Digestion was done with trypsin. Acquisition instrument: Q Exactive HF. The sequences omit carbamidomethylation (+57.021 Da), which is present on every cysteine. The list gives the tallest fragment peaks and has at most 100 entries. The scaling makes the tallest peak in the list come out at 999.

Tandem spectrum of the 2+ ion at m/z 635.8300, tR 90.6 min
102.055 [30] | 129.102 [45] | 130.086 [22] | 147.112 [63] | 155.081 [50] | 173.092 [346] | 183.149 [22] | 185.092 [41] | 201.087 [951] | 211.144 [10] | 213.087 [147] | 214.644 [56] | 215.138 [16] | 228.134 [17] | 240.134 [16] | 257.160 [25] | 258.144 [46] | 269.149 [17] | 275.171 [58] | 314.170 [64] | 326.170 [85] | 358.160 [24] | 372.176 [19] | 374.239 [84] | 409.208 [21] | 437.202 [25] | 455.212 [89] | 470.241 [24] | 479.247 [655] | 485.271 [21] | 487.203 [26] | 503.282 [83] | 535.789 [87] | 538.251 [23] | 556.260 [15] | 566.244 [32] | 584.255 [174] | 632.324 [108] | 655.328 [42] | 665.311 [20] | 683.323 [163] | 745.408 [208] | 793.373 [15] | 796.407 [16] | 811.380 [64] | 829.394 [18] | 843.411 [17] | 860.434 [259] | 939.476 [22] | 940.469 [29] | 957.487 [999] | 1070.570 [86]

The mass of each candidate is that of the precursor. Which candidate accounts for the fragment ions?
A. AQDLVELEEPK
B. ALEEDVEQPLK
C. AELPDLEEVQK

AELPDLEEVQK, listed as C. b and y ions matched in the spectrum: 1 for A, 4 for B and 13 for C.

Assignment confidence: almost certain, 99%
Peak identities: {"957.487": "y8", "201.087": "b2", "479.247": "y8++", "173.092": "a2", "860.434": "y7", "745.408": "y6", "584.255": "PDLEE internal", "683.323": "PDLEEV internal", "213.087": "PD internal", "632.324": "y5", "455.212": "ELPD internal", "535.789": "y9++", "1070.570": "y9", "326.170": "LPD internal", "374.239": "y3", "503.282": "y4", "314.170": "b3", "147.112": "y1", "275.171": "y2", "258.144": "y2-NH3", "129.102": "y1-H2O", "185.092": "PD-CO internal", "102.055": "imm. E", "940.469": "y8-NH3", "487.203": "DLEE internal", "257.160": "y2-H2O", "358.160": "DLE internal", "470.241": "y8-H2O++", "130.086": "y1-NH3", "939.476": "y8-H2O", "183.149": "LP-CO internal", "485.271": "y4-H2O", "372.176": "LEE internal", "228.134": "VQ internal", "843.411": "y7-NH3", "211.144": "LP internal"}